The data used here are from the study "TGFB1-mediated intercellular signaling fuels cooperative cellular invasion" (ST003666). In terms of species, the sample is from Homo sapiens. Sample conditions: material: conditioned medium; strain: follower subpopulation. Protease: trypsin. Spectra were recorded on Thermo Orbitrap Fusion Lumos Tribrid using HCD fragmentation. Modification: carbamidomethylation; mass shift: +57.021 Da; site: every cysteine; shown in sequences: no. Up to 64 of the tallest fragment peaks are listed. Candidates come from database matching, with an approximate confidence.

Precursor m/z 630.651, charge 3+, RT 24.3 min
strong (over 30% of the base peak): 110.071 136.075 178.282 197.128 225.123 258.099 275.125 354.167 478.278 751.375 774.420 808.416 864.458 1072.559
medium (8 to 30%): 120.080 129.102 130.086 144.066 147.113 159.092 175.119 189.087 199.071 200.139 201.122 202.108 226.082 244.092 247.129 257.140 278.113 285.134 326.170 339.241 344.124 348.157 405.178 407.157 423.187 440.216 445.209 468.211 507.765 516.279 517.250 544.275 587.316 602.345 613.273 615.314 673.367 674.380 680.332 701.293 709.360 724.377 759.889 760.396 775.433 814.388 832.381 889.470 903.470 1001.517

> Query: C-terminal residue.
Arginine, symbol R.

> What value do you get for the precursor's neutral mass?
Neutral mass = 3 × (m/z − 1.00728) = 1888.931 Da.

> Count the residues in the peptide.
17 residues in total.

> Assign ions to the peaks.
y1 +R 175.119
y4 +FGV 478.278
y6 +SD 680.332
y7 +A 751.375
y8 +L 864.458
y9 +H 1001.517
y10 +A 1072.559
y14^2 759.889
y15^2 +P 808.416
b2 +HH 275.125
b3-H2O 354.167
a2 247.129
int(PSY) 348.157
int(SDFG) 407.157
int(PPSY) 445.209
int(PPSYV) 544.275
int(PPSYVA) 615.314
immonium H 110.071
immonium F 120.080
immonium Y 136.075
y14^2+i 760.396

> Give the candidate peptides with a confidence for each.
HHPPSYVAHLASDFGVR
Confidence: firm, 99%
Competing matches: none

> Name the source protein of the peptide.
Plasminogen activator inhibitor 1 (SERPINE1, P05121), residues 25 to 41.

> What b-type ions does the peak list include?
b2.